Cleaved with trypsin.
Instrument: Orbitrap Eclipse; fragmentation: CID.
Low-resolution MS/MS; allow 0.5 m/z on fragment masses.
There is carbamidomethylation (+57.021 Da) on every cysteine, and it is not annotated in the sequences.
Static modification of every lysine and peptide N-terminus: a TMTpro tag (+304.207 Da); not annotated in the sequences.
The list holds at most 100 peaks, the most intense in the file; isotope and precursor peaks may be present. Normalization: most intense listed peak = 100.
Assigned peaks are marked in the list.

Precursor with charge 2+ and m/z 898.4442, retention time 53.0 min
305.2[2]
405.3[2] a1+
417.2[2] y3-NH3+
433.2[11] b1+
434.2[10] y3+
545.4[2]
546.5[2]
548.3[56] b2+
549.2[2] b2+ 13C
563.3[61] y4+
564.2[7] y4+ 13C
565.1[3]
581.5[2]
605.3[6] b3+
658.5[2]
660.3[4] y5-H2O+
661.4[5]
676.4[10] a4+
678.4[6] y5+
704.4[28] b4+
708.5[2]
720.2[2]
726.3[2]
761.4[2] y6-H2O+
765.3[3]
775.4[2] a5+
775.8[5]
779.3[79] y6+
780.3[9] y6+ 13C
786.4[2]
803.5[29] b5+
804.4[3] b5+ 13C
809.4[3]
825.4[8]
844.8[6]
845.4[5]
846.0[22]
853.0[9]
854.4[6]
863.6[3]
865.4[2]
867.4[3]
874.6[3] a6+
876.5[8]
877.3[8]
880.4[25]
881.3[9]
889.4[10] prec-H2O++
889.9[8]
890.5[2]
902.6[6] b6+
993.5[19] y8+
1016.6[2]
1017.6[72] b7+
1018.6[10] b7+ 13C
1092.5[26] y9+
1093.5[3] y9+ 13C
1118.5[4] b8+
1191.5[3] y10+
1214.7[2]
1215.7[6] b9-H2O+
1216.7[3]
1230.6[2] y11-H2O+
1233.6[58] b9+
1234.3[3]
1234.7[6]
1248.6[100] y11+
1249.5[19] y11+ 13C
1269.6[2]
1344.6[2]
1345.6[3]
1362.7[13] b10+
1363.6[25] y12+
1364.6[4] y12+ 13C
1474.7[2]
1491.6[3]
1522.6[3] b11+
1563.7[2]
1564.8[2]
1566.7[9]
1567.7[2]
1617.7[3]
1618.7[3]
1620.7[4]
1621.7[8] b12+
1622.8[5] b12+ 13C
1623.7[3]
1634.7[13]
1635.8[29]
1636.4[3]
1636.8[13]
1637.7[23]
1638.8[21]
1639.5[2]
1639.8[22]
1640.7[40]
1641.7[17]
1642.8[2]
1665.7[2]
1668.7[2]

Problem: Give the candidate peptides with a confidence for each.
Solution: QDGVVVDTDECVR [99%]

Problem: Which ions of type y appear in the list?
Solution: y3, y4, y5, y6, y8, y9, y10, y11 and y12.

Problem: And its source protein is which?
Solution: acetyl-CoA C-acyltransferase (KY5_7306, A0A291QLH1), residues 211 to 223.

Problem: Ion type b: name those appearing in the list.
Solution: b1, b2, b3, b4, b5, b6, b7, b8, b9, b10, b11 and b12.